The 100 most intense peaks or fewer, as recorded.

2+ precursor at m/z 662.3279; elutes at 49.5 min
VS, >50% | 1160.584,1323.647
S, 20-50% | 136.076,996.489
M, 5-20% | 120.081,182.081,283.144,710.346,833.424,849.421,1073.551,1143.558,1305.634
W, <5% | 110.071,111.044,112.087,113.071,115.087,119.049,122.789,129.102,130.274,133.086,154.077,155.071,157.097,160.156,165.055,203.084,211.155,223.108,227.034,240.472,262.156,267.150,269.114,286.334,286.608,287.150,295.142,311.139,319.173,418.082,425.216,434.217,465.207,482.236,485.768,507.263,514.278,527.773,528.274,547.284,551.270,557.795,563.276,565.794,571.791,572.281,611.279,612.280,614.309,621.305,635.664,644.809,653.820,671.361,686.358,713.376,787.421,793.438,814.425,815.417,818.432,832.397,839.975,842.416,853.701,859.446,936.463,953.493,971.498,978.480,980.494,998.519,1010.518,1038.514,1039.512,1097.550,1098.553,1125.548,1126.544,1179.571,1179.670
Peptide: YFFRVERGSY
P(correct): 0.99
Molecular formula: C63H86N16O16
Mass error: +0.4 ppm
Source protein: Sialic acid-binding Ig-like lectin 10 (SIGLEC10, Q96LC7)
Location: 116-125
Annotation: parent 1323.647; y9 1160.584; immonium Y 136.076; y8-NH3 996.489; a2 283.144; immonium F 120.081; y9-NH3 1143.558; y6 710.346; y7-NH3 849.421; y1 182.081; b2 311.139; b7 998.519; b6 842.416; y4 482.236; y5 611.279; y9-NH3 2+ 572.281; y8 2+ 507.263; b8-NH3 1038.514; b9-NH3 1125.548; b4 614.309; b9 2+ 571.791; b8 2+ 528.274; internal FF-CO 267.150; a6 814.425; b9-NH3 2+ 563.276; y2 269.114; b5 713.376; y4-NH3 465.207; immonium R-NH3 112.087; y7-NH3 2+ 425.216; b8-NH3 isotope 1039.512; parent-NH3 2+ 653.820; internal FF 295.142; b9-NH3 isotope 1126.544; y5 isotope 612.280

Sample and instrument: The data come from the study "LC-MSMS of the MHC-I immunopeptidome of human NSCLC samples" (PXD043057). Organism(s): Homo sapiens. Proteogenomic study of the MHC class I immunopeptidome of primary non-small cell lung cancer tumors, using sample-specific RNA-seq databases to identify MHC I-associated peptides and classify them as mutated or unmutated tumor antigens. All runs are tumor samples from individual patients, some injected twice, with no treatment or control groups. Conditions of this sample: material: lung tumor tissue; clinical group: non-small cell lung carcinoma; extract: MHC class I immunoprecipitation (W6/32), eluted peptides. Was there a digestion step? No, the peptides were measured without protease treatment. The mass spectrometer used for acquisition was orbitrap.